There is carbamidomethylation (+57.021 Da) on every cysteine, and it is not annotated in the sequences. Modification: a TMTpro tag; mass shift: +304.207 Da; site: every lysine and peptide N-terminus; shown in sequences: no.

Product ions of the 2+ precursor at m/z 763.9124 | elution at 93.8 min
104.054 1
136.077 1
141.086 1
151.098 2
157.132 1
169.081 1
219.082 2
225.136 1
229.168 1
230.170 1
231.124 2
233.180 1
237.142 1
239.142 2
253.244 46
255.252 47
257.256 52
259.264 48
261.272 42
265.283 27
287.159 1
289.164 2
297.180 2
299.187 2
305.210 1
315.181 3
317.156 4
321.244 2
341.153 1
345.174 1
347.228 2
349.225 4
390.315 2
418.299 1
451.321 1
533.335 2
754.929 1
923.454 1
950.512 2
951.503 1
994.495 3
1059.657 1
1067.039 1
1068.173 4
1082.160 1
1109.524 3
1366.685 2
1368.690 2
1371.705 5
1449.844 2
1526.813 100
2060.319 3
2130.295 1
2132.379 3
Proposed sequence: IDATSASMLASR (90%)
Mods: only the fixed ones
Theoretical neutral mass: 1525.8095 Da
Share of listed intensity explained: 25%
Bonds covered: 4 of 11
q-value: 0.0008
Residues the ladder does not order: T4-S7, M8-R12
Assigned peaks:
- 1526.813: precursor
- 994.495: y10
- 1109.524: y11
- 315.181: y3-H2O
- 950.512: b7
- 418.299: b1
- 923.454: y9
- 104.054: imm M

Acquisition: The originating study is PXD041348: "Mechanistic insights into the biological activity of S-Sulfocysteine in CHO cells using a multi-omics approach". The specimen is from Cricetulus griseus. Conditions of this sample: run type: fraction series; strain: CHO-K1 GS; material: cells; extract: tryptic peptides, high pH reversed-phase fraction; fraction: fraction 4. Protease used: trypsin. Which instrument? timsTOF Pro.